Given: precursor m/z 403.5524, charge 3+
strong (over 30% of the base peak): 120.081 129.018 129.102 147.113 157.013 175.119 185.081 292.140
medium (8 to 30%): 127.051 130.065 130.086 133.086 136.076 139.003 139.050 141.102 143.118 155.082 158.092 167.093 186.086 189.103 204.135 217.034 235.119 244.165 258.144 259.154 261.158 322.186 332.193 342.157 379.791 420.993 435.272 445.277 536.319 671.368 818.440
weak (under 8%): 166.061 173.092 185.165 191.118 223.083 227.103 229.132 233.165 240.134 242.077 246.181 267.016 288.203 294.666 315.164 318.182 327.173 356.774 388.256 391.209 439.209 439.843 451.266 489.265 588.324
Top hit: VPH[Carbamidomethyl]FPEIGQK
How sure: tentative, 50%
Other candidates: [Carbamidomethyl]-VPHFPEIGQK [speculative, 25%]
These differ only in where the modification sits.
Precursor neutral mass: 1207.635 Da
Ion assignments (first sequence): 147.113 -> y1 +K, 332.193 -> y3 +GQ, 445.277 -> y4 +I, 671.368 -> y6 +PE, 818.440 -> y7 +F, 391.209 -> b3 +VPH[Carbamidomethyl], 129.102 -> y1-18, 130.086 -> y1-17, 258.144 -> y2-17, 315.164 -> y3-17, 439.209 -> internal-PH[Carbamidomethyl]F, 120.081 -> imm(F)

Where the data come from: Protein digestion was performed with trypsin. Instrument: Q Exactive HF (fragmentation by HCD).